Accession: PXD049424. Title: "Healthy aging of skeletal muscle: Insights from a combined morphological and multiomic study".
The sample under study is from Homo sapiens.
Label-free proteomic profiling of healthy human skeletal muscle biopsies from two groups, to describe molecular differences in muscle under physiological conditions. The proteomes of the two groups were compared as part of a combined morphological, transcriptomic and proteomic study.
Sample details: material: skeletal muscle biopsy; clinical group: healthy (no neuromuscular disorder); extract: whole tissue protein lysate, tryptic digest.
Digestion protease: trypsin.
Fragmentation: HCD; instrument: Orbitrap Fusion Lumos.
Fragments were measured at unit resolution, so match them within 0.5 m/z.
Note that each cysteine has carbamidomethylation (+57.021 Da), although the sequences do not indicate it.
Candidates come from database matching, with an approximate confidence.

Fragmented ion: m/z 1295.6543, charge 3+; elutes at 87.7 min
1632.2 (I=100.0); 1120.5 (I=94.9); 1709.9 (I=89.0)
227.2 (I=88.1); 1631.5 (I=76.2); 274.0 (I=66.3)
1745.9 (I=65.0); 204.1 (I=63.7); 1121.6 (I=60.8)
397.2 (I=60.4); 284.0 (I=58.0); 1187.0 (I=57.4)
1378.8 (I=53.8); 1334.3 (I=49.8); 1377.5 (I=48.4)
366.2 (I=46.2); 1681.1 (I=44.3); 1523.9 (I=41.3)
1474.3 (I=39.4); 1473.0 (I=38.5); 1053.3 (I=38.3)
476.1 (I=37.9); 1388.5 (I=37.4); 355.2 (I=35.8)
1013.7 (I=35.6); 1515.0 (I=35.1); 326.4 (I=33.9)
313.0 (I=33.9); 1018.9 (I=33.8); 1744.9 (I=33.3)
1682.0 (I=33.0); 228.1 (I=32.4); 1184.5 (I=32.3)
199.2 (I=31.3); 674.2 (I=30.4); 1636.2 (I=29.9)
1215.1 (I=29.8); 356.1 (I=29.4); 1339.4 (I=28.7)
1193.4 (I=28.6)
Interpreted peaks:
ion	m/z
y9+	1120.5
b2+	227.2
y9+ M+1	1121.6
b4+	397.2
y33+++	1187.0
y11+	1377.5
b3+	326.4
a2+	199.2
What it could be:
1. IIVAAGVTDTGLTSSAEVYSITDNKWAPFEAFPQER with an M+1 precursor (very low, 20%)
2. IIVAAGVTDTGLTSSAEVYSITDN[Deamidated]KWAPFEAFPQER (very low, 15%)
3. IIVAAGVTDTGLTSSAEVYSITDNKWAPFEAFPQ[Deamidated]ER (very low, 15%)
Neutral mass: 3883.941 Da (M+1 peak)